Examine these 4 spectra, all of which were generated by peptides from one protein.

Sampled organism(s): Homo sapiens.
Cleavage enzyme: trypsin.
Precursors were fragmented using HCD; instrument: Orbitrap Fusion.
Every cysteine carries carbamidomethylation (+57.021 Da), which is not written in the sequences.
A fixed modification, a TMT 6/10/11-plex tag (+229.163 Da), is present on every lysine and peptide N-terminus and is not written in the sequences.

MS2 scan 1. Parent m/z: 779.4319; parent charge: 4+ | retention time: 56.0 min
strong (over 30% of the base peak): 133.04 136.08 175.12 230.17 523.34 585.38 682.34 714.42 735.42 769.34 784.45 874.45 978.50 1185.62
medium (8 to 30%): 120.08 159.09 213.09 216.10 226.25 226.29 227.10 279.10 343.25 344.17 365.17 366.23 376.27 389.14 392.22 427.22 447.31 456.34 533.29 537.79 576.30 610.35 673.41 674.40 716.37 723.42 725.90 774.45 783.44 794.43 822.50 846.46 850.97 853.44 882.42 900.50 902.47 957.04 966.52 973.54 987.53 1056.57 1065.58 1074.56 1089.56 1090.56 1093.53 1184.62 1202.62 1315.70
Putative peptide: LIEECISQIVLHKN(deam)GADPDFK
P(correct): 99%
Ions assigned:
376.27	y1
523.34	y2
735.42	y4
978.50	y7
1093.53	y8
725.90	y9^2
794.43	y10^2
850.97	y11^2
900.50	y12^2
957.04	y13^2
343.25	b1
456.34	b2
585.38	b3
714.42	b4
874.45	b5
987.53	b6
1074.56	b7
1202.62	b8
1315.70	b9
1184.62	b8-H2O
846.46	a5
213.09	int DP
216.10	int SQ
120.08	Imm-F
133.04	Imm-C(cam)
230.17	intact tag

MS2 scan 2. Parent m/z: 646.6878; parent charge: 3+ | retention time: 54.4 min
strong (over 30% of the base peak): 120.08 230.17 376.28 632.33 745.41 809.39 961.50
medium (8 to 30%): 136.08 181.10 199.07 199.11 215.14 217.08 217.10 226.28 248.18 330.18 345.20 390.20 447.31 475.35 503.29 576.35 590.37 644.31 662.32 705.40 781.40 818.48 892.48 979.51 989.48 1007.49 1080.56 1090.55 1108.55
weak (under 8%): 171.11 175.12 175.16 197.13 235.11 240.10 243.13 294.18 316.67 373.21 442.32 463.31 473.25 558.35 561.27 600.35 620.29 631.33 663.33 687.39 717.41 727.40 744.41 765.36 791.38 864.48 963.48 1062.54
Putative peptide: N(deam)SETFPTILEEAK
P(correct): 99%
Ions assigned:
376.28	y1
447.31	y2
576.35	y3
705.40	y4
818.48	y5
345.20	b1
561.27	b3
662.32	b4
809.39	b5
1007.49	b7
558.35	y3-H2O
687.39	y4-H2O
644.31	b4-H2O
791.38	b5-H2O
989.48	b7-H2O
781.40	a5
171.11	int PT-CO
181.10	int PT-H2O
197.13	int TI-H2O
199.07	int SE-H2O
199.11	int PT
215.14	int TI
217.08	int SE
243.13	int LE
120.08	Imm-F
230.17	intact tag

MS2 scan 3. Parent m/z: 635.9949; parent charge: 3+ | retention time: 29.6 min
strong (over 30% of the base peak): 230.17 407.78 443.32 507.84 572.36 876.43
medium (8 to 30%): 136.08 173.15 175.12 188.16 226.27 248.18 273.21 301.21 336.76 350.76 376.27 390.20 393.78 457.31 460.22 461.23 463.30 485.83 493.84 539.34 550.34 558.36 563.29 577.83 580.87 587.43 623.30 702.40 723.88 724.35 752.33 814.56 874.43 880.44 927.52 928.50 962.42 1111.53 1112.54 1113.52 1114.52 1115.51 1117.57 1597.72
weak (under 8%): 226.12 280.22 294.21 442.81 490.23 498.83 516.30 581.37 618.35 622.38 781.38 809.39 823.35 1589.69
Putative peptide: N(deam)DYEARPQYYK
P(correct): 98%
Ions assigned:
376.27	y1
539.34	y2
702.40	y3
927.52	y5
577.83	y7^2
723.88	y9^2
781.38	y10^2
460.22	b2
623.30	b3
752.33	b4
823.35	b5
490.23	b6^2
962.42	b6-NH3
136.08	Imm-Y
230.17	intact tag

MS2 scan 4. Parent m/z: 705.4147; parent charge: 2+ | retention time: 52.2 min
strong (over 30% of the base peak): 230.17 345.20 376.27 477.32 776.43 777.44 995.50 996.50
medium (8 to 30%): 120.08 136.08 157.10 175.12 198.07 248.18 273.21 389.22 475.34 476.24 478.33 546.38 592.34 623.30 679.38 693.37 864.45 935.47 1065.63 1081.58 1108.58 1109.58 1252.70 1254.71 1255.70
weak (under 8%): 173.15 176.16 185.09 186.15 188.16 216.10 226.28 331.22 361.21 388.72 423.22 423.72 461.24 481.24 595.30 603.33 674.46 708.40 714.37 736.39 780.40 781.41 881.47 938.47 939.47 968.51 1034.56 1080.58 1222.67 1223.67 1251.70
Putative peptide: N(deam)MFLQAVK
P(correct): 99%
Ions assigned:
376.27	y1
475.34	y2
546.38	y3
1065.63	y7
345.20	b1
476.24	b2
623.30	b3
736.39	b4
864.45	b5
1034.56	b7
120.08	Imm-F
230.17	intact tag

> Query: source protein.
Protein diaphanous homolog 1 (DIAPH1, O60610).

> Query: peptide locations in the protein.
NDYEARPQYYK (422-432), LIEECISQIVLHKNGADPDFK (433-453), NMFLQAVK (1143-1150), NSETFPTILEEAK (1253-1265).

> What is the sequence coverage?
Together they cover 53 out of 1272 residues (4%).